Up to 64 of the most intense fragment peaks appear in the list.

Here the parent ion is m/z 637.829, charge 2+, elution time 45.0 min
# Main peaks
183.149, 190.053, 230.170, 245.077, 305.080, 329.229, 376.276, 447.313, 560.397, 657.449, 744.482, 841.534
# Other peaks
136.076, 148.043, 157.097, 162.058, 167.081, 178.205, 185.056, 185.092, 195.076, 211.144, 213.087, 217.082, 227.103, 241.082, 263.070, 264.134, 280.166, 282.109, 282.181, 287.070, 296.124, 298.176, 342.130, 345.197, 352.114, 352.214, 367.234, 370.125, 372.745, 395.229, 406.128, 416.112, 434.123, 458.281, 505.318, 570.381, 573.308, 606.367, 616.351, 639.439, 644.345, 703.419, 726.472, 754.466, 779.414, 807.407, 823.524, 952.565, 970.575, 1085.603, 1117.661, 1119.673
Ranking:
* (ac)-M(ox)DEPSPLAK(tmt) (almost certain)
Theoretical neutral mass: 1273.6427 Da; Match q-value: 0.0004; Neutral mass: 1273.643 Da
Peak assignments:
- y1, 376.276
- y2, 447.313
- y3, 560.397
- y4, 657.449
- y4(2+), 329.229
- y5, 744.482
- y5(2+), 372.745
- y6, 841.534
- y7, 970.575
- y8, 1085.603
- b1, 190.053
- b2, 305.080
- b3, 434.123
- y4-H2O, 639.439
- y5-H2O, 726.472
- y6-H2O, 823.524
- y7-H2O, 952.565
- b2-CH4SO, 241.082
- b2-H2O, 287.070
- b3-CH4SO, 370.125
- b3-H2O, 416.112
- a1, 162.058
- a3, 406.128
- PS-CO internal, 157.097
- PS-H2O internal, 167.081
- PL-CO internal, 183.149
- PS internal, 185.092
- PL internal, 211.144
- DE-CO internal, 217.082
- EP internal, 227.103
- DE internal, 245.077
- SPL-H2O internal, 280.166
- PLA internal, 282.181
- SPL internal, 298.176
- DEP internal, 342.130
- PSPL internal, 395.229
- cleaved tag, 230.170

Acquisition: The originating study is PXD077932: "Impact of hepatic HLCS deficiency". Taxon: Mus musculus. Sample details: run type: fraction series; material: liver; genotype: Hlcs floxed; time: 24 h fasted; tmt mix: eGFP-injected control and iCre-injected Hlcs liver knockout; fraction: 7. Cleavage enzyme: trypsin. The peptide ions were fragmented by HCD; the mass spectrometer was Orbitrap Fusion Lumos.